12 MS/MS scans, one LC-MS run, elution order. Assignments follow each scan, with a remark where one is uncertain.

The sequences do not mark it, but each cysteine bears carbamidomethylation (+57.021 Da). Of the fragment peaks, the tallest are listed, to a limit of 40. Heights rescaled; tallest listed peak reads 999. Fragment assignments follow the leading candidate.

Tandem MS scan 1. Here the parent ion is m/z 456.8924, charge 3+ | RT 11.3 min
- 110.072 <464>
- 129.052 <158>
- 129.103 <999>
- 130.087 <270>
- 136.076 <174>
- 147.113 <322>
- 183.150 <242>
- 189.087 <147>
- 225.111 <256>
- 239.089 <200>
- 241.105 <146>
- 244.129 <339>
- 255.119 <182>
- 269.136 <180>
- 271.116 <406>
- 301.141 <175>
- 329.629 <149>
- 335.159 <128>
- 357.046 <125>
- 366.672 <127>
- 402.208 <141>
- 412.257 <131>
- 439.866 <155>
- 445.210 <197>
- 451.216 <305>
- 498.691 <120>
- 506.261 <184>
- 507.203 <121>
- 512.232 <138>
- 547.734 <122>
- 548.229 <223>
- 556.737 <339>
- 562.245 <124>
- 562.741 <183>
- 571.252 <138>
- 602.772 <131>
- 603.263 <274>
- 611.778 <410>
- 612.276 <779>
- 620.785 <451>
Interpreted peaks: 110.07 immonium H | 129.10 y(1)-H2O | 130.09 y(1)-NH3 | 136.08 immonium Y | 147.11 y(1) | 244.13 y(2)-NH3 | 366.67 b(6)++ | 451.22 parent-NH3+++ | 562.25 y(9)-H2O++ | 562.74 y(9)-NH3++ | 571.25 y(9)++ | 602.77 b(10)-H2O++ | 603.26 b(10)-NH3++ | 611.78 b(10)++ | 612.28 y(10)-NH3++ | 620.79 y(10)++
Rank 1: KVLHSEVYNNK with a potassium ion in place of a proton (+37.956 Da) (unlocalised)
How sure: 0.30
Alternative assignments: none found
Measured neutral mass: 1367.655 Da

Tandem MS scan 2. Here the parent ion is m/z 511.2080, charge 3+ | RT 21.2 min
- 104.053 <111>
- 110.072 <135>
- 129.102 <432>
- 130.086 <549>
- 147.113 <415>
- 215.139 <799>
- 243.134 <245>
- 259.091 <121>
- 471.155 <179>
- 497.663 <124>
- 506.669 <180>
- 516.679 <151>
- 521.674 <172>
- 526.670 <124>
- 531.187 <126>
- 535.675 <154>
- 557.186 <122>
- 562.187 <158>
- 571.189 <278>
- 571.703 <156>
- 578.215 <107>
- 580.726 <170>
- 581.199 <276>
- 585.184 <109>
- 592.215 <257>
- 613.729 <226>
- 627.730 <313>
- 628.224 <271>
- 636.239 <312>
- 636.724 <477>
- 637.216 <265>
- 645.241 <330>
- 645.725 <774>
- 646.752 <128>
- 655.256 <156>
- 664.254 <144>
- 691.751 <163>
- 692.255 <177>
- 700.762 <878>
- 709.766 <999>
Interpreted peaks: 104.05 immonium M | 129.10 y(1)-H2O | 130.09 y(1)-NH3 | 147.11 y(1) | 215.14 a(2) | 243.13 b(2) | 259.09 internal EE | 531.19 y(10)++ | 580.73 y(11)++ | 636.24 y(12)-H2O++ | 636.72 y(12)-NH3++ | 645.24 y(12)++ | 700.76 y(13)-H2O++ | 709.77 y(13)++
Rank 1: IEEVSSGPGCEAMK + a calcium ion in place of two protons (+37.947 Da) (site open)
How sure: 0.40
Alternative assignments: none found
Measured neutral mass: 1530.602 Da

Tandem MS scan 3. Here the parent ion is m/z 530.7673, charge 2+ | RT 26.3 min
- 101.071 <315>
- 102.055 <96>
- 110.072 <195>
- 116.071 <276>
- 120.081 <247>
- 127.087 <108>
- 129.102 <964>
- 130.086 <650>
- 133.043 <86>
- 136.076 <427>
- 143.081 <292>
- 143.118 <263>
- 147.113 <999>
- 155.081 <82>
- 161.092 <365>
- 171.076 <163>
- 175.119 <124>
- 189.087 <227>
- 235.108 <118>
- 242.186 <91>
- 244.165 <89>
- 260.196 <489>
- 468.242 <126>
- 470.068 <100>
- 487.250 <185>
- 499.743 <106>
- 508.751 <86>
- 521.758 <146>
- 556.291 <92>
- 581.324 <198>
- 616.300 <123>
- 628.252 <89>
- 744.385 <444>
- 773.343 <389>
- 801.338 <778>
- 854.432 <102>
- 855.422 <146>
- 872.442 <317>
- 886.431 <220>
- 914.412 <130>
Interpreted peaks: 101.07 immonium Q | 129.10 y(1)-H2O | 130.09 y(1)-NH3 | 136.08 immonium Y | 147.11 y(1) | 161.09 a(2) | 171.08 b(2)-H2O | 189.09 b(2) | 242.19 y(2)-H2O | 260.20 y(2) | 468.24 y(4) | 487.25 y(8)++ | 521.76 parent-H2O++ | 581.32 y(5) | 744.39 y(6) | 773.34 a(7) | 801.34 b(7) | 854.43 y(7)-H2O | 855.42 y(7)-NH3 | 872.44 y(7) | 886.43 a(8) | 914.41 b(8)
Rank 1: STQYLGELK + a sodium ion in place of a proton (+21.982 Da) (site open)
How sure: 0.90
Alternative assignments: none found
Measured neutral mass: 1059.520 Da

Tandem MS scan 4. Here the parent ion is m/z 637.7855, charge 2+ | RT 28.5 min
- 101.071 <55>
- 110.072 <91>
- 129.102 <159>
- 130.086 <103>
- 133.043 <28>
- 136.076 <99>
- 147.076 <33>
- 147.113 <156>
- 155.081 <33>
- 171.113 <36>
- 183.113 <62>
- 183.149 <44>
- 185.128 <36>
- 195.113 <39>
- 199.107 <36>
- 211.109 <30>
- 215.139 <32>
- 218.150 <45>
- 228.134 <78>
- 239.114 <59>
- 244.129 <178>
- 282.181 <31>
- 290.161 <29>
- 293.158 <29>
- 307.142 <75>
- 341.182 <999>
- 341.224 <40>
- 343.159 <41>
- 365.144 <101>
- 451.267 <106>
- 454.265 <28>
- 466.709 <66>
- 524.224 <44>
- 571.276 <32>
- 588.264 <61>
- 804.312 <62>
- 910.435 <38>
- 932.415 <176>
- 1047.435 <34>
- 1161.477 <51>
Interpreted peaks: 129.10 y(1)-H2O | 130.09 y(1)-NH3 | 133.04 immonium C(cam) | 136.08 immonium Y | 147.11 y(1) | 211.11 b(2)-NH3 | 228.13 b(2) | 307.14 y(2) | 365.14 b(3) | 524.22 y(8)++ | 910.44 y(7) | 1047.44 y(8) | 1161.48 y(9)
Rank 1: INDPLTYECK plus a sodium ion in place of a proton (+21.982 Da), site not determined
How sure: 0.90
Alternative assignments: none found
Measured neutral mass: 1273.556 Da

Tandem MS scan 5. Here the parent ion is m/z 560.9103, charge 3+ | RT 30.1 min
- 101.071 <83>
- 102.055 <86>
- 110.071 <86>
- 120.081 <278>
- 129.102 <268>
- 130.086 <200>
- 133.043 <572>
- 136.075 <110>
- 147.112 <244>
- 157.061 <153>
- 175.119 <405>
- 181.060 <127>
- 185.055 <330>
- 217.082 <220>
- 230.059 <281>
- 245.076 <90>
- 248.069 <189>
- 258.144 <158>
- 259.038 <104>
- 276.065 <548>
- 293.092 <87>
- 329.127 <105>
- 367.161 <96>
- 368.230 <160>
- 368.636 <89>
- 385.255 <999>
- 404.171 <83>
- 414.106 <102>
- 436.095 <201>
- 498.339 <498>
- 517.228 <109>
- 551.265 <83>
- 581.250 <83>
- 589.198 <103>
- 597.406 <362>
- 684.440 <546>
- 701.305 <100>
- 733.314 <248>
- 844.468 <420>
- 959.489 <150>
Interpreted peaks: 101.07 immonium Q | 102.06 immonium E | 110.07 immonium H | 120.08 immonium F | 129.10 y(1)-H2O | 130.09 y(1)-NH3 | 133.04 immonium C(cam) | 147.11 y(1) | 258.14 y(2)-H2O | 367.16 y(6)++ | 368.64 b(6)++ | 589.20 b(5) | 733.31 y(6)
Rank 1: DEQGHFVLPCAEEK and a sodium ion in place of a proton (+21.982 Da), position not fixed by the fragments
How sure: 0.40
Alternative assignments: none found
Measured neutral mass: 1679.709 Da

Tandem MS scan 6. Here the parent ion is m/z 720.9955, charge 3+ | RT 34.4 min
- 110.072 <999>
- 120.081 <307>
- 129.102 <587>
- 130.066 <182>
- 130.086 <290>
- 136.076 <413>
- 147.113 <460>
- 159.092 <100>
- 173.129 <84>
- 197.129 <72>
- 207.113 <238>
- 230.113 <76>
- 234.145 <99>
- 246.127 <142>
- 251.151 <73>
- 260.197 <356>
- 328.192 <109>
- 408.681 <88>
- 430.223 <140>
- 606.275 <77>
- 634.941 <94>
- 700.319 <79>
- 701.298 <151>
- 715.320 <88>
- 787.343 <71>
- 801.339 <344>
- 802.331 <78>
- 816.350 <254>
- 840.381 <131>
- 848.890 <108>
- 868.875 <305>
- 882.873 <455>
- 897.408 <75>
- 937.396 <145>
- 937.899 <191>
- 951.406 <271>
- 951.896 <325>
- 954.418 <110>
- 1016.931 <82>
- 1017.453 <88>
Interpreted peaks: 110.07 immonium H | 120.08 immonium F | 129.10 y(1)-H2O | 130.09 y(1)-NH3 | 136.08 immonium Y | 147.11 y(1) | 246.13 a(2) | 251.15 internal HL | 260.20 y(2) | 408.68 b(6)++ | 430.22 b(3) | 701.30 b(11)++ | 715.32 parent-NH3+++ | 801.34 b(13)++ | 816.35 b(6) | 882.87 b(14)++ | 897.41 y(7) | 951.41 b(15)++
Rank 1: CLRPCEISTFDAEYHLK and a sodium ion in place of a proton (+21.982 Da), position not fixed by the fragments
How sure: 0.90
Alternative assignments: none found
Measured neutral mass: 2159.965 Da

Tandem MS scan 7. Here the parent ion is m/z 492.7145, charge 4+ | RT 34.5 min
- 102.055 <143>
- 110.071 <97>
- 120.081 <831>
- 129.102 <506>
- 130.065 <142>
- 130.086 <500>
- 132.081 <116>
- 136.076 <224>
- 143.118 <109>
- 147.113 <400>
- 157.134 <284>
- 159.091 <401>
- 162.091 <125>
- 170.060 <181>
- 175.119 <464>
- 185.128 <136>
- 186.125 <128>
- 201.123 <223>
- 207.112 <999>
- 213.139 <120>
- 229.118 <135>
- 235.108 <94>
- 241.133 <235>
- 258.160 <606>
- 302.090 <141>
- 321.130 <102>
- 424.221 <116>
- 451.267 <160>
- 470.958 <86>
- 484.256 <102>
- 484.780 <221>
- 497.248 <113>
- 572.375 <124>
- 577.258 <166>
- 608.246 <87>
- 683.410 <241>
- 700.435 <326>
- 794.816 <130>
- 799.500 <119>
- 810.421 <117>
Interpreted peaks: 102.06 immonium E | 120.08 immonium F | 129.10 y(1)-H2O | 130.09 y(1)-NH3 | 147.11 y(1) | 207.11 a(2) | 235.11 b(2) | 470.96 y(16)++++ | 497.25 y(8)++ | 577.26 y(9)++
Rank 1: SFGSGELVCGERPMFEK with a calcium ion in place of two protons (+37.947 Da); the site is not settled
How sure: 0.40
Alternative assignments: none found
Measured neutral mass: 1966.829 Da

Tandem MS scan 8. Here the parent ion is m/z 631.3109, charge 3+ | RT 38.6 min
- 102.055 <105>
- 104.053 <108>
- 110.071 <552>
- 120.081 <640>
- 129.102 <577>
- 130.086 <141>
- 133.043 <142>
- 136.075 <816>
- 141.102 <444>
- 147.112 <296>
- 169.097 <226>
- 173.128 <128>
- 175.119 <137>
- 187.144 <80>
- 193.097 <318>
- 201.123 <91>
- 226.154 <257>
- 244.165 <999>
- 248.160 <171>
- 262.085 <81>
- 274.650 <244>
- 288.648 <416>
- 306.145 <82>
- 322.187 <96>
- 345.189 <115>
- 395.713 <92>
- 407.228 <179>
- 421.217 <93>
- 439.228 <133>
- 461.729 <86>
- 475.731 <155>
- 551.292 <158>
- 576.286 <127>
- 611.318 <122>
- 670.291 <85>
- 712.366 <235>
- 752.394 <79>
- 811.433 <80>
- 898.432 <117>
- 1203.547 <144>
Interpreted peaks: 104.05 immonium M | 110.07 immonium H | 120.08 immonium F | 129.10 y(1)-H2O | 130.09 y(1)-NH3 | 133.04 immonium C(cam) | 136.08 immonium Y | 141.10 a(2) | 147.11 y(1) | 169.10 b(2) | 173.13 internal VT-CO | 201.12 internal VT | 226.15 y(2)-H2O | 244.17 y(2) | 262.09 internal TC | 288.65 b(6)++ | 306.15 internal TGF | 345.19 b(7)++ | 395.71 b(8)++ | 407.23 y(3) | 421.22 b(5)-H2O | 439.23 b(5) | 475.73 b(9)++ | 576.29 b(6) | 611.32 y(5) | 712.37 y(6) | 811.43 y(7) | 1203.55 y(10)
Rank 1: PAGNVHLTCMVTGFYPK
How sure: 0.99
Alternative assignments: none found
Monoisotopic mass: 1890.9121 Da | Explained intensity: 82% | Bond coverage: 12 of 16 | Measured neutral mass: 1890.911 Da

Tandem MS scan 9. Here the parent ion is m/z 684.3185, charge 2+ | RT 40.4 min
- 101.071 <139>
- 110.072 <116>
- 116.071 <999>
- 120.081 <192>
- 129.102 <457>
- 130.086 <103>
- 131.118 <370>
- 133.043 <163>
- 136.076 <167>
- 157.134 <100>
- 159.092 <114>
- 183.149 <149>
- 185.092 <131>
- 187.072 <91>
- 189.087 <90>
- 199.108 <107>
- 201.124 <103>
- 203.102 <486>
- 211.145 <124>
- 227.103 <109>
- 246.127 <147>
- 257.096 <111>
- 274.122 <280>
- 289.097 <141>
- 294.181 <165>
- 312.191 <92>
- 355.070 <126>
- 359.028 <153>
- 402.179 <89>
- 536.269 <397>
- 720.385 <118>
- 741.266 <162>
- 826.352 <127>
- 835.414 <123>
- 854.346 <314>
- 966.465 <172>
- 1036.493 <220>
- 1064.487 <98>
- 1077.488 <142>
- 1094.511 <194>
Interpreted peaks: 101.07 immonium Q | 116.07 y(1) | 133.04 immonium C(cam) | 183.15 internal IP-CO | 185.09 y(2)-H2O | 189.09 internal TS | 203.10 y(2) | 211.15 internal IP | 246.13 a(2) | 274.12 b(2) | 289.10 internal CQ | 294.18 internal PIT-H2O | 312.19 internal PIT | 402.18 b(3) | 741.27 b(6) | 826.35 a(7) | 835.41 y(8) | 854.35 b(7) | 966.47 y(9) | 1036.49 a(9) | 1064.49 b(9) | 1077.49 y(10)-NH3 | 1094.51 y(10)
Rank 1: ICQMDAIPITSP, carrying a sodium ion in place of a proton (+21.982 Da) at an undetermined site
How sure: 0.90
Alternative assignments: none found
Measured neutral mass: 1366.622 Da

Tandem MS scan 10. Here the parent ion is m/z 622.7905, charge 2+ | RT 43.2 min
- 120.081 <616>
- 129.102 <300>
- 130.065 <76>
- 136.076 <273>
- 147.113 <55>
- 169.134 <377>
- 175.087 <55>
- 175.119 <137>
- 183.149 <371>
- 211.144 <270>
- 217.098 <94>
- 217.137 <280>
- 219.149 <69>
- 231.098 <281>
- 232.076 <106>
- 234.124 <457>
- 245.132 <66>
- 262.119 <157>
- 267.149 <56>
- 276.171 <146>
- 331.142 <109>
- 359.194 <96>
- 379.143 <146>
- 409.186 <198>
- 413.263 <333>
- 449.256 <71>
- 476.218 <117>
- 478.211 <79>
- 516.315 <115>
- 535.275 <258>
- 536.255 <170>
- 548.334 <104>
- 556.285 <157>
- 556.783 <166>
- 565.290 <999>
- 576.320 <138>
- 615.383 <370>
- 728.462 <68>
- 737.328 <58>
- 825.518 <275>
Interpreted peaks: 120.08 immonium F | 231.10 y(2) | 234.12 a(2) | 262.12 b(2) | 331.14 internal VCA | 359.19 y(3) | 379.14 internal CAF | 409.19 b(3) | 478.21 internal FVCA | 737.33 y(6)
Rank 1: NFFVCAFKPD
How sure: 0.70
Alternative assignments: none found
Measured neutral mass: 1243.566 Da

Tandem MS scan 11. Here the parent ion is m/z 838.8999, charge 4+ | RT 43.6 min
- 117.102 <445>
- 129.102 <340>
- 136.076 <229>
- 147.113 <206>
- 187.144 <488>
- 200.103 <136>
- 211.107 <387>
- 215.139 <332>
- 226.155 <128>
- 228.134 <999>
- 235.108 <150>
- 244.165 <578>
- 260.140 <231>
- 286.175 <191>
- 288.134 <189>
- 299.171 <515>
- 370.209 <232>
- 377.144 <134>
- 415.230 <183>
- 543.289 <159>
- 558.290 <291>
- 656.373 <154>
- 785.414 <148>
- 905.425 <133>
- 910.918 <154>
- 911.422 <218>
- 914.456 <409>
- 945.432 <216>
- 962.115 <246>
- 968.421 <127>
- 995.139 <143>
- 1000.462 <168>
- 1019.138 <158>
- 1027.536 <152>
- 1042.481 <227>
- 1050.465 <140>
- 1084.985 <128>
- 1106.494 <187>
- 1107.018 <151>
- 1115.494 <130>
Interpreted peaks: 129.10 y(1)-H2O | 136.08 immonium Y | 147.11 y(1) | 200.10 internal QA | 211.11 b(2)-NH3 | 226.16 y(2)-H2O | 228.13 b(2) | 244.17 y(2) | 299.17 b(3) | 370.21 b(4) | 415.23 y(4) | 543.29 y(5) | 656.37 y(6) | 785.41 y(7) | 914.46 y(8) | 962.12 y(27)+++ | 995.14 y(28)+++ | 1027.54 y(9) | 1042.48 y(30)+++
Rank 1: VQAAVGPMTESLGQGQGQAAKDYIEELQGNPK, carrying a calcium ion in place of two protons (+37.947 Da) at an undetermined site
How sure: 0.40
Alternative assignments: none found
Measured neutral mass: 3351.570 Da

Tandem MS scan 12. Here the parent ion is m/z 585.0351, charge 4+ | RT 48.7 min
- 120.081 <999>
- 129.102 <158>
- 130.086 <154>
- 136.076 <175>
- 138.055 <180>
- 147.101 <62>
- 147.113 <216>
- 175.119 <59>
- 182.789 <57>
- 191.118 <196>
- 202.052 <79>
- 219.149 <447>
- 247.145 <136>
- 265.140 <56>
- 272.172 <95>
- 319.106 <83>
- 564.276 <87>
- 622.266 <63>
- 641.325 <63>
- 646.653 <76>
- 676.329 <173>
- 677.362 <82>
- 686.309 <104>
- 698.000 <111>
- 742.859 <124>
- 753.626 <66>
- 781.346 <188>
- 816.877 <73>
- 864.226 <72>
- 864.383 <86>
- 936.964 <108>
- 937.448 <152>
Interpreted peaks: 120.08 immonium F | 129.10 y(1)-H2O | 130.09 y(1)-NH3 | 147.11 y(1) | 219.15 a(2) | 247.15 b(2) | 319.11 internal CSA | 564.28 y(5) | 676.33 b(7)-CH4SO | 677.36 y(6) | 686.31 y(12)++ | 742.86 y(13)++ | 936.96 y(17)++
Rank 1: VFAM(+15.99)SSTLISVQENVLCSAVK + a potassium ion in place of a proton (+37.956 Da) (site open)
How sure: 0.40
Alternative assignments: none found
Measured neutral mass: 2336.111 Da

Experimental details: The analysed material came from Salmo salar. Enzymatic digestion was performed using trypsin. MS2 spectra: HCD, acquired on Q Exactive.